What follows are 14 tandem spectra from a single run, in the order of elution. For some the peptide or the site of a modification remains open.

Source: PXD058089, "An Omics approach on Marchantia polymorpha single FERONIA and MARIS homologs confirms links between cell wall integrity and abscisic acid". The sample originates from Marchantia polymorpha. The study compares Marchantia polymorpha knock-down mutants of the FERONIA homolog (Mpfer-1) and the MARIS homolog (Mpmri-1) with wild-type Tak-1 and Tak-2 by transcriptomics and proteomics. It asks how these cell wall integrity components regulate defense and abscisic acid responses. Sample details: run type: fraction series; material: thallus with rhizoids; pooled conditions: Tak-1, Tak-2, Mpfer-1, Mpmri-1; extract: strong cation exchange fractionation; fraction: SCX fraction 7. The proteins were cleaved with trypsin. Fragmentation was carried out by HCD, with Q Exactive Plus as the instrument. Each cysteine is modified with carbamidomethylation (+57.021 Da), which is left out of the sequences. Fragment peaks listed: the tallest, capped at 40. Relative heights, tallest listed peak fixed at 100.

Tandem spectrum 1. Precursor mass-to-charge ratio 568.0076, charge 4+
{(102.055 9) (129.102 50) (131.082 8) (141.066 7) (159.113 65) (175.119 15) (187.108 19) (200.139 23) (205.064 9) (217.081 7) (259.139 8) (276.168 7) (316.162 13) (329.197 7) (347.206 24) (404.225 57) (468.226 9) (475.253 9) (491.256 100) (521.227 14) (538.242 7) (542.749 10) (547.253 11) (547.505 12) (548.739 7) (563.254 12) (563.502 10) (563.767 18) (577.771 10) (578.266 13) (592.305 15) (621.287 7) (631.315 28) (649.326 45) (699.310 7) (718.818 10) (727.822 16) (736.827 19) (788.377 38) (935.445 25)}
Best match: SVDHEKSEELSSSGM(+15.99)GTSGATR via the M+1 peak
Probability correct: 99%
Mods: oxidation on M15
Calculated monoisotopic mass: 2266.9972 Da
Share of listed intensity explained: 68%
Bonds covered: 12 of 21
Species: Marchantia polymorpha
Marked peaks:
mz,ion
175.119,y1
276.168,y2
347.206,y3
404.225,y4
491.256,y5
592.305,y6
649.326,y7
187.108,b2
521.227,b9++
577.771,b10++
621.287,b11++
736.827,b14++
259.139,y2-NH3
329.197,y3-H2O
631.315,y7-H2O
316.162,y7-H2O++
548.739,y12-H2O++
699.310,b13-H2O++
727.822,b14-H2O++
159.113,a2
563.254,parent-H2O++++
563.502,parent-NH3++++
205.064,internal-GM(+15.99)
217.081,internal-SE
102.055,immonium E

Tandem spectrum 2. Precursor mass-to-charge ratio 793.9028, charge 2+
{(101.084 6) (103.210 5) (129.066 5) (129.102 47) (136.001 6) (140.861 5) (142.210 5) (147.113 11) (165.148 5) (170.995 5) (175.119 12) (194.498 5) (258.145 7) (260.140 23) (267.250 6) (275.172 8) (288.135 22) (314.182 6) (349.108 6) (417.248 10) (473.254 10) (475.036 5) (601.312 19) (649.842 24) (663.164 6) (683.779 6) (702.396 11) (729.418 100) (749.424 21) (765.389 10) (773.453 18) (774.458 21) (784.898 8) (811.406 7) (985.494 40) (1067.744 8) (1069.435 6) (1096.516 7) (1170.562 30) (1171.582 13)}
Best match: TWKGQPENVEAAQK via the M+1 peak
Probability correct: 99%
Mods: none
Calculated monoisotopic mass: 1584.7896 Da
Share of listed intensity explained: 47%
Bonds covered: 7 of 13
Species: Marchantia polymorpha
Marked peaks:
mz,ion
147.113,y1
275.172,y2
417.248,y4
985.494,y9
1170.562,y11
649.842,y12++
288.135,b2
473.254,b4
601.312,b5
129.102,y1-H2O
258.145,y2-NH3
1096.516,y10-NH3
260.140,a2
784.898,parent-NH3++
314.182,internal-KGQ

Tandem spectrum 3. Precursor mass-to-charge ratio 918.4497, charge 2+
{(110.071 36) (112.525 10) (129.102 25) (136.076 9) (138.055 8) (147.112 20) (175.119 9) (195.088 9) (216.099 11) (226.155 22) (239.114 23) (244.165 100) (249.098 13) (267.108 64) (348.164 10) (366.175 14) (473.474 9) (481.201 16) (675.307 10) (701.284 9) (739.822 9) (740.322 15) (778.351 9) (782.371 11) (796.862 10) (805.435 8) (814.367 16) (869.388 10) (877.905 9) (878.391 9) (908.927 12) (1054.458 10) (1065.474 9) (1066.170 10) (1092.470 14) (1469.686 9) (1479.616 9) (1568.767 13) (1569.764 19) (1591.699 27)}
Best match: HEVDGYIYDKEEIPK via the M+1 peak
Probability correct: 99%
Mods: none
Calculated monoisotopic mass: 1833.8785 Da
Share of listed intensity explained: 74%
Bonds covered: 10 of 14
Marked peaks:
mz,ion
147.112,y1
244.165,y2
1568.767,y13
267.108,b2
366.175,b3
481.201,b4
701.284,b6
814.367,b7
1092.470,b9
675.307,b11++
739.822,b12++
1591.699,b13
129.102,y1-H2O
226.155,y2-H2O
249.098,b2-H2O
348.164,b3-H2O
239.114,a2
908.927,parent-H2O++
110.071,immonium H
136.076,immonium Y
740.322,b12++ 13C
1569.764,y13 13C

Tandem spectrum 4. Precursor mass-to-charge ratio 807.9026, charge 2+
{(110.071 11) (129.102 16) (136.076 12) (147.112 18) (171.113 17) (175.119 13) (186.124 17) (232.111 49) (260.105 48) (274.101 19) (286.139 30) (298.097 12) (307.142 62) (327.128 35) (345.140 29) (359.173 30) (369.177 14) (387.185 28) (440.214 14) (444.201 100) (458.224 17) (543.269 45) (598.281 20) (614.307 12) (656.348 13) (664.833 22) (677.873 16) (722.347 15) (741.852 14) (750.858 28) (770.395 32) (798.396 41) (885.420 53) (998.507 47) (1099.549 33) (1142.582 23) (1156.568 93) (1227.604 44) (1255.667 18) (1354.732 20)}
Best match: IGDTAGTLDNIVHCK via the M+1 peak
Probability correct: 99%
Mods: only the fixed ones
Calculated monoisotopic mass: 1612.7879 Da
Share of listed intensity explained: 76%
Bonds covered: 14 of 14
Marked peaks:
mz,ion
147.112,y1
307.142,y2
444.201,y3
543.269,y4
656.348,y5
770.395,y6
885.420,y7
998.507,y8
1099.549,y9
1156.568,y10
1227.604,y11
614.307,y11++
664.833,y12++
722.347,y13++
750.858,y14++
171.113,b2
286.139,b3
387.185,b4
458.224,b5
129.102,y1-H2O
741.852,y14-H2O++
369.177,b4-H2O
440.214,b5-H2O
598.281,b7-H2O
798.396,parent-H2O++
274.101,internal-GDT
298.097,internal-HC
345.140,internal-GDTA
110.071,immonium H

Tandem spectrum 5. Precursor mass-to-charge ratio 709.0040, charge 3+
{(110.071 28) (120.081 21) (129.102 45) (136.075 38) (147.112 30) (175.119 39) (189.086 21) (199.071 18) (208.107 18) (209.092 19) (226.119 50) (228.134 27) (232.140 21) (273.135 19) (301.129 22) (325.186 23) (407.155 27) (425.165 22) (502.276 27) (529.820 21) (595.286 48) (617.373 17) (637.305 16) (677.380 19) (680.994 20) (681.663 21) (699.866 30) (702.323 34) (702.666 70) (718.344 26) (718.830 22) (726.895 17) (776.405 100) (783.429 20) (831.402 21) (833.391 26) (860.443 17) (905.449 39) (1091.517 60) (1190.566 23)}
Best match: QPDTFVYHQM(+15.99)EDGLLASR via the M+2 peak
Probability correct: 30%
Could also be: other (70%)
Marked peaks:
mz,ion
175.119,y1
860.443,y8
718.344,y12++
226.119,b2
208.107,b2-H2O
209.092,b2-NH3
425.165,b4-NH3
833.391,b7-H2O
702.323,parent-H2O+++
702.666,parent-NH3+++
110.071,immonium H
120.081,immonium F
136.075,immonium Y

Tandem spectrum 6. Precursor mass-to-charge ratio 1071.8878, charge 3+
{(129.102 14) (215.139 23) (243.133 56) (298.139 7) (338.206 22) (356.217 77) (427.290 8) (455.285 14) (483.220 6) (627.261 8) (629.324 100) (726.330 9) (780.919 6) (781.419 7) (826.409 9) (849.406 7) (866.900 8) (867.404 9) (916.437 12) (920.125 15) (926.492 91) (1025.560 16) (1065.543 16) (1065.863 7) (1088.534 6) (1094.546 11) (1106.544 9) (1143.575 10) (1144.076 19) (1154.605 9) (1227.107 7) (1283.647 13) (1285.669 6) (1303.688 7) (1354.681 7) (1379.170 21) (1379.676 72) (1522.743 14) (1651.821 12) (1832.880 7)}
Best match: EILVPAHVEDTVKEPEAAEEVPSIPQQEK via the M+2 peak
Probability correct: 90%
Mods: none
Calculated monoisotopic mass: 3210.6296 Da
Share of listed intensity explained: 85%
Bonds covered: 11 of 28
Species: Marchantia polymorpha
Marked peaks:
mz,ion
629.324,y5
926.492,y8
1025.560,y9
1154.605,y10
1283.647,y11
1354.681,y12
1651.821,y15
826.409,y15++
1379.170,y25++
243.133,b2
356.217,b3
455.285,b4
1303.688,b12
780.919,b14++
1143.575,b21++
129.102,y1-H2O
338.206,b3-H2O
1285.669,b12-H2O
1227.107,b23-NH3++
215.139,a2
427.290,a4
1065.543,parent-NH3+++
298.139,internal-PEA
483.220,internal-PQQE
627.261,internal-PEAAEE
781.419,b14++ 13C
1144.076,b21++ 13C
1379.676,y25++ 13C

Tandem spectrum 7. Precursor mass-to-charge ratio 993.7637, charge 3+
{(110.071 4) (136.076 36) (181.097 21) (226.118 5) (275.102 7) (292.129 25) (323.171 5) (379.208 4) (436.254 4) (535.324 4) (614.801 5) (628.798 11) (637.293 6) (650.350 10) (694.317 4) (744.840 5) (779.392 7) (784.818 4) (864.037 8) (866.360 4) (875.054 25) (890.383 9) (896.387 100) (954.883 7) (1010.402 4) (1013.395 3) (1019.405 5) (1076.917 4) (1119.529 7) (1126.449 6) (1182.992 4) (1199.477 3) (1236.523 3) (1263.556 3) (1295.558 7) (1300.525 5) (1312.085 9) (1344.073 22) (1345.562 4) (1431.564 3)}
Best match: YQPPQIVDEPQDHMTWM(+15.99)NDEEFGR via the M+1 peak
Probability correct: 98%
Mods: oxidation on M17
Calculated monoisotopic mass: 2977.2647 Da
Share of listed intensity explained: 75%
Bonds covered: 15 of 23
Species: Marchantia polymorpha
Marked peaks:
mz,ion
379.208,y3
637.293,y5
866.360,y7
1013.395,y8
1199.477,y9
1300.525,y10
1431.564,y11
784.818,y12++
954.883,y15++
1019.405,y16++
1076.917,y17++
1126.449,y18++
1182.992,y19++
1295.558,y21++
864.037,y21+++
1344.073,y22++
896.387,y22+++
292.129,b2
1236.523,y10-CH4SO
1010.402,y16-H2O++
1263.556,y21-CH4SO++
1312.085,y22-CH4SO++
275.102,b2-NH3
323.171,internal-QPP
436.254,internal-PPQI
535.324,internal-PPQIV
650.350,internal-PPQIVD
110.071,immonium H
136.076,immonium Y

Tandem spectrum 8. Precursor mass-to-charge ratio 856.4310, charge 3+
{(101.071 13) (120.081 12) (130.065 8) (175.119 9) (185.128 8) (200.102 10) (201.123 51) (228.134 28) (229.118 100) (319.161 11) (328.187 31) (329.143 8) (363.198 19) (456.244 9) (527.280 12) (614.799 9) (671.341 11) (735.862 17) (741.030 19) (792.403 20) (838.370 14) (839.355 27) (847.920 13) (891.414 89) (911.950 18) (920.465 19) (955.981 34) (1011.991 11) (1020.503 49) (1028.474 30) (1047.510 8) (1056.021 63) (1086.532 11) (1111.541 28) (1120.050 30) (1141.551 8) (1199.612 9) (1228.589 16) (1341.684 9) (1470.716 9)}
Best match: DLVQAEAQQLELSLHPSTGADTSR via the M+1 peak
Probability correct: 99%
Mods: none
Calculated monoisotopic mass: 2565.2671 Da
Share of listed intensity explained: 87%
Bonds covered: 15 of 23
Marked peaks:
mz,ion
175.119,y1
363.198,y3
891.414,y9
1028.474,y10
1141.551,y11
1228.589,y12
614.799,y12++
1341.684,y13
671.341,y13++
1470.716,y14
735.862,y14++
792.403,y15++
920.465,y17++
955.981,y18++
1020.503,y19++
1056.021,y20++
1120.050,y21++
229.118,b2
328.187,b3
456.244,b4
527.280,b5
847.920,y16-NH3++
911.950,y17-NH3++
1011.991,y19-NH3++
1047.510,y20-NH3++
1111.541,y21-NH3++
201.123,a2
200.102,internal-QA
228.134,internal-VQ
329.143,internal-QAE
101.071,immonium Q

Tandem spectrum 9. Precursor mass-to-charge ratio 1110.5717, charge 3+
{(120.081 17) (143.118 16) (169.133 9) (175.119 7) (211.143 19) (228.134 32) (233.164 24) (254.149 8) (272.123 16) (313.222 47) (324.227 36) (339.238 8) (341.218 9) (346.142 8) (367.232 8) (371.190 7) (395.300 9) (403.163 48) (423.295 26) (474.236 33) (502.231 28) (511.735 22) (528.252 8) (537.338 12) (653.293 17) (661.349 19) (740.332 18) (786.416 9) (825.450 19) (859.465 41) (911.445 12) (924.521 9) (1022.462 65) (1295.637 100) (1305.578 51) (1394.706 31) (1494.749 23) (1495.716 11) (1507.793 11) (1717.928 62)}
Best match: LGGIPVGIVAVETQTVM(+15.99)QTIPADPGQPDSHER via the M+1 peak
Probability correct: 90%
Mods: oxidation on M17
Calculated monoisotopic mass: 3327.6769 Da
Share of listed intensity explained: 36%
Bonds covered: 8 of 31
Species: Marchantia polymorpha
Marked peaks:
mz,ion
175.119,y1
528.252,y4
740.332,y6
1022.462,y9
511.735,y9++
1305.578,y12
653.293,y12++
1494.749,y28++
228.134,b3
341.218,b4
537.338,b6
143.118,a2
313.222,a4
254.149,internal-PVG
367.232,internal-GIPV

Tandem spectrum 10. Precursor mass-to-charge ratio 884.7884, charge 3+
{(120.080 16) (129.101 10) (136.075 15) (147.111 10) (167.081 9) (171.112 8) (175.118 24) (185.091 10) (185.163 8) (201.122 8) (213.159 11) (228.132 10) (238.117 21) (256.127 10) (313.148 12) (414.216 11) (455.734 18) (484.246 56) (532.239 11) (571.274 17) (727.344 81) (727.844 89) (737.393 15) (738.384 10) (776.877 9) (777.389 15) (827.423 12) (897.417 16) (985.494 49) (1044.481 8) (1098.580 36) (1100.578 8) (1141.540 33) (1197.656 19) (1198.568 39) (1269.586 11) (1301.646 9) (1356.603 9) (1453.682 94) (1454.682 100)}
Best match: VPM(+15.99)TSPVVTGIVPSAGPFCSSAFAVR via the M+2 peak
Probability correct: 85%
Could also be: other (15%)
Mods: oxidation on M3
Calculated monoisotopic mass: 2649.3295 Da
Share of listed intensity explained: 81%
Bonds covered: 12 of 25
Marked peaks:
mz,ion
175.118,y1
737.393,y7
897.417,y8
1044.481,y9
1141.540,y10
571.274,y10++
1198.568,y11
1269.586,y12
1453.682,y14
727.344,y14++
776.877,y15++
532.239,b5
827.423,b8
985.494,b10
1098.580,b11
1197.656,b12
167.081,internal-SP-H2O
171.112,internal-GI
185.091,internal-SP
185.163,internal-IV-CO
201.122,internal-VT
213.159,internal-IV
238.117,internal-PSA-H2O
256.127,internal-PSA
313.148,internal-PSAG
120.080,immonium F
727.844,y14++ 13C
1454.682,y14 13C

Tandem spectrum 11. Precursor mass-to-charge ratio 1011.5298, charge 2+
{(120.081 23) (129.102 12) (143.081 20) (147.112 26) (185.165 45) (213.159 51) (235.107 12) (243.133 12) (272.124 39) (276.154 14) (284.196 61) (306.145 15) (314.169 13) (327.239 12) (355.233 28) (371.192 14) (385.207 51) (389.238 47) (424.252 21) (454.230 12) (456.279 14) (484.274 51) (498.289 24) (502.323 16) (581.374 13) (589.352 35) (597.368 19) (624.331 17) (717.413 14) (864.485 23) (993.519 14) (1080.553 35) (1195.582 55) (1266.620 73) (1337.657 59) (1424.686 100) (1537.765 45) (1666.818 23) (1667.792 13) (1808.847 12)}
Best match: LVAAELSAADSEFQSILEK via the M+1 peak
Probability correct: 99%
Mods: none
Calculated monoisotopic mass: 2020.0365 Da
Share of listed intensity explained: 87%
Bonds covered: 17 of 18
Marked peaks:
mz,ion
147.112,y1
276.154,y2
389.238,y3
502.323,y4
589.352,y5
717.413,y6
864.485,y7
993.519,y8
1080.553,y9
1195.582,y10
1266.620,y11
1337.657,y12
1424.686,y13
1537.765,y14
1666.818,y15
213.159,b2
284.196,b3
355.233,b4
484.274,b5
129.102,y1-H2O
185.165,a2
327.239,a4
456.279,a5
143.081,internal-AA
243.133,internal-EL
272.124,internal-AAE
314.169,internal-AEL
371.192,internal-VAAE
385.207,internal-AAEL
120.081,immonium F

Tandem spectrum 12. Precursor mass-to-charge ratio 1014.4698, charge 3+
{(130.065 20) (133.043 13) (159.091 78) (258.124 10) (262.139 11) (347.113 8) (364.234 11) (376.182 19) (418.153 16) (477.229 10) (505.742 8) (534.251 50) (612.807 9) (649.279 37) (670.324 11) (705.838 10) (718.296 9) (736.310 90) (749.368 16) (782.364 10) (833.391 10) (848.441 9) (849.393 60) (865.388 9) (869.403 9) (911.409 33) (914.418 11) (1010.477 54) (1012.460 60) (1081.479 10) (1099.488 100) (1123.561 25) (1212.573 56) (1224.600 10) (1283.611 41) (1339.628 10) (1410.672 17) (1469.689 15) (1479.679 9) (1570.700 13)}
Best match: LIHSSDEEVLTDACWALSYLSDGTNDK via the M+2 peak
Probability correct: 99%
Mods: only the fixed ones
Calculated monoisotopic mass: 3038.3815 Da
Share of listed intensity explained: 91%
Bonds covered: 20 of 26
Species: Marchantia polymorpha
Marked peaks:
mz,ion
262.139,y2
376.182,y3
477.229,y4
534.251,y5
649.279,y6
736.310,y7
849.393,y8
1012.460,y9
1099.488,y10
1212.573,y11
1283.611,y12
1469.689,y13
364.234,b3
782.364,b7
911.409,b8
1010.477,b9
505.742,b9++
1123.561,b10
1224.600,b11
612.807,b11++
1339.628,b12
670.324,b12++
1410.672,b13
705.838,b13++
1570.700,b14
914.418,b16++
718.296,y7-H2O
1081.479,y10-H2O
258.124,internal-WA
418.153,internal-ACW
133.043,immonium C(cam)
159.091,immonium W

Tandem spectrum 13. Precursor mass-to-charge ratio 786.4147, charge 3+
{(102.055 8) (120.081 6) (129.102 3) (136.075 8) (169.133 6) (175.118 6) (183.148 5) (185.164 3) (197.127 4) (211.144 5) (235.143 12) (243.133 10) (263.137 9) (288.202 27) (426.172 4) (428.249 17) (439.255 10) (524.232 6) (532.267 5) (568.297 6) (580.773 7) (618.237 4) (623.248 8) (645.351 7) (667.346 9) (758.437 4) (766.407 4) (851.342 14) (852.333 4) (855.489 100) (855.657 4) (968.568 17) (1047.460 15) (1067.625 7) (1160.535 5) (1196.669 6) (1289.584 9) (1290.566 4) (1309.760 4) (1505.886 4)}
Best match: YVEACPMPVLEVLPLIEDIR via the M+1 peak
Probability correct: 99%
Mods: only the fixed ones
Calculated monoisotopic mass: 2355.2218 Da
Share of listed intensity explained: 88%
Bonds covered: 13 of 19
Species: Marchantia polymorpha
Marked peaks:
mz,ion
175.118,y1
288.202,y2
532.267,y4
645.351,y5
758.437,y6
855.489,y7
428.249,y7++
968.568,y8
1067.625,y9
1196.669,y10
1309.760,y11
1505.886,y13
263.137,b2
623.248,b5
851.342,b7
1047.460,b9
1160.535,b10
1289.584,b11
235.143,a2
169.133,internal-PV-CO
183.148,internal-LP-CO
197.127,internal-PV
211.144,internal-LP
243.133,internal-LE
439.255,internal-PVLE
568.297,internal-PLIED
667.346,internal-PMPVLE
102.055,immonium E
136.075,immonium Y

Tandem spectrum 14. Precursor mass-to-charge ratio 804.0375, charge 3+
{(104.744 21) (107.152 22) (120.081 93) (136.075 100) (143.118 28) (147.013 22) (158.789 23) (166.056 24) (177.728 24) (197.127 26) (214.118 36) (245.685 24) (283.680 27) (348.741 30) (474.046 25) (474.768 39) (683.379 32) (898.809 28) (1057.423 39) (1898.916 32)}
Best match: NVGAGMTGGLAYFLDEDDTFTSK via the M+1 peak
Probability correct: 60%
Could also be: other (40%)
Marked peaks:
mz,ion
1057.423,y9
214.118,b2
120.081,immonium F
136.075,immonium Y